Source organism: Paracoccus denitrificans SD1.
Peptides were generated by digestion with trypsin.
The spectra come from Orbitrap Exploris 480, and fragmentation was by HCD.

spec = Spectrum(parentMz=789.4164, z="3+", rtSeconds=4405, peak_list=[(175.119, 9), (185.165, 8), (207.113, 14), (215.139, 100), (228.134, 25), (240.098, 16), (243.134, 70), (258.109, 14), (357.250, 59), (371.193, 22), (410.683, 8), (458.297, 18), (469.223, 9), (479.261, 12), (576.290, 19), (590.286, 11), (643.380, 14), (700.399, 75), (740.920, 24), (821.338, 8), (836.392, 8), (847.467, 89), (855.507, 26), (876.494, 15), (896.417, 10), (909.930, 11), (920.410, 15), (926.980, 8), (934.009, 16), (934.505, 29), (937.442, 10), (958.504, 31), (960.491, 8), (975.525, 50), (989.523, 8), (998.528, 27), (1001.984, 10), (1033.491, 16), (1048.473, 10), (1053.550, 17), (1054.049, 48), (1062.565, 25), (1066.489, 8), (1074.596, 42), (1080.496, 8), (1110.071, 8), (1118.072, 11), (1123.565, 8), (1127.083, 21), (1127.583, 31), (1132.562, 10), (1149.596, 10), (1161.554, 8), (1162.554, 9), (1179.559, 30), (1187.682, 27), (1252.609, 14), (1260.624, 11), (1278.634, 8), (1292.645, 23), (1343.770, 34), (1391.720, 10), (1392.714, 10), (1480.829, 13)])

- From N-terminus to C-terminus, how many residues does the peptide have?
  Peptide length = 22 residues.

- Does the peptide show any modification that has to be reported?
  Yes, the following: deamidation on N5.

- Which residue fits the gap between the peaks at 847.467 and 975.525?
  The difference is 128.058, which corresponds to glutamine (Q), residue mass 128.059.

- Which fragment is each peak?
  215.139  a2
228.134  int VQ
240.098  int EQ-18
243.134  b2
258.109  int EQ
357.250  y3
371.193  b3
458.297  y4
479.261  y9-18^2
590.286  b11^2
643.380  y6
700.399  y7
740.920  y14^2
847.467  y8
876.494  y17^2
934.009  y18^2
934.505  y18^2 M+1
958.504  y9-17
975.525  y9
989.523  y19-18^2
998.528  y19^2
1053.550  y20-18^2
1054.049  y20-17^2
1062.565  y20^2
1074.596  y10
1080.496  b10
1118.072  y21-18^2
1127.083  y21^2
1127.583  y21^2 M+1
1161.554  b11-18
1162.554  b11-18 M+1
1179.559  b11
1187.682  y11
1292.645  b12
1343.770  y13
1391.720  b13
1392.714  b13 M+1
1480.829  y14

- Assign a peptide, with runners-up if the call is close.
  - IEQEN(+0.98)GTLHGVIVQFGGQTPLK	firm, 99%

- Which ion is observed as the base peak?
  Ion a2 is the peak at m/z 215.139: the first 2 residues (IE), charge 1+, minus CO.